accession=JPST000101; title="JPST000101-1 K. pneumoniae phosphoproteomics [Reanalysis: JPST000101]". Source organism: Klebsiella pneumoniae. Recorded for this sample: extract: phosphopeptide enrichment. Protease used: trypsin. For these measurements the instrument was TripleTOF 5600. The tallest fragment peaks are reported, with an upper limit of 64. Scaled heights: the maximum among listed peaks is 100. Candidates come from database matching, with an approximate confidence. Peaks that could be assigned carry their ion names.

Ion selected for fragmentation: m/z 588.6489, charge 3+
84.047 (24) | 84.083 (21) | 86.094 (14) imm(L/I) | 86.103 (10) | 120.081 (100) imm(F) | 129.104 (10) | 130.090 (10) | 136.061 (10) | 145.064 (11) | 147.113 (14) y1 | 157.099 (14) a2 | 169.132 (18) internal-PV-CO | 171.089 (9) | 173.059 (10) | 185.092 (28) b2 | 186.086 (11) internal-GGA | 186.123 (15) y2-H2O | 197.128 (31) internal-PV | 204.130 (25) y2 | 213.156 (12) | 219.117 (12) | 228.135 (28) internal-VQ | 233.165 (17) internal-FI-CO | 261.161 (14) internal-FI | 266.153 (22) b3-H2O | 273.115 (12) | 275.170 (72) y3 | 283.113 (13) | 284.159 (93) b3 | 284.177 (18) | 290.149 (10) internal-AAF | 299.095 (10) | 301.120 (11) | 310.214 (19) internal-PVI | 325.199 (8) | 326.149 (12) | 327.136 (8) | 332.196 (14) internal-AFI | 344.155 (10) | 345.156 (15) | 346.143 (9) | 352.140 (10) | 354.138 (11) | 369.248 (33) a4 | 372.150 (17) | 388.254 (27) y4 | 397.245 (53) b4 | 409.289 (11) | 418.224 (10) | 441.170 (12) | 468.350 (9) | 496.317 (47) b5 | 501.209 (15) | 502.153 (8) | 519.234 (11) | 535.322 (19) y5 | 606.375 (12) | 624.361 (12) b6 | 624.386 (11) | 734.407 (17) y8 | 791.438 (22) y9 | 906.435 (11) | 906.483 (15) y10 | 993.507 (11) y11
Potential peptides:
  SPVIVQFSN(+0.98)GGAAFIAGK	95%
Molecular formula: C81H126N20O24
Explained intensity: 66%
Cleavages seen: 14 of 17
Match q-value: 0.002
Measured neutral mass: 1762.925 Da
Order not shown by the fragments: S1-P2, G11-A13